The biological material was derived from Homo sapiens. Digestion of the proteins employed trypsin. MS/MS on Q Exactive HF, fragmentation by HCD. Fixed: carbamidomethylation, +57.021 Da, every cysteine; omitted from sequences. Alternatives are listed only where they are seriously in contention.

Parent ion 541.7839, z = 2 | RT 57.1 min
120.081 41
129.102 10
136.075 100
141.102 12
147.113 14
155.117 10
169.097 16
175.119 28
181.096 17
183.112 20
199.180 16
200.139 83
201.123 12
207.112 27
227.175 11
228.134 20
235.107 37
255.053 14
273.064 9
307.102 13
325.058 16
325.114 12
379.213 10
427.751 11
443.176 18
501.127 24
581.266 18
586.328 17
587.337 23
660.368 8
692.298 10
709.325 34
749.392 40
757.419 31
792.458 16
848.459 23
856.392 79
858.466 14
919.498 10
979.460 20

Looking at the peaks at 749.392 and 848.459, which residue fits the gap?
The two peaks differ by 99.067; this matches valine (V), residue mass 99.068.

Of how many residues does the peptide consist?
The peptide is 9 residues long.

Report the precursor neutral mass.
Applying (m/z − 1.00728) × 2 yields 1081.553 Da.

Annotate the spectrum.
175.12 is y1 +R | 586.33 is y5 | 749.39 is y6 +Y | 848.46 is y7 +V | 919.50 is y8 +A | 235.11 is b2 +YA | 228.13 is y4-NH3^2 | 207.11 is a2 | 136.08 is Imm-Y

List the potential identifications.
{"YAVYNLSPR": 0.99}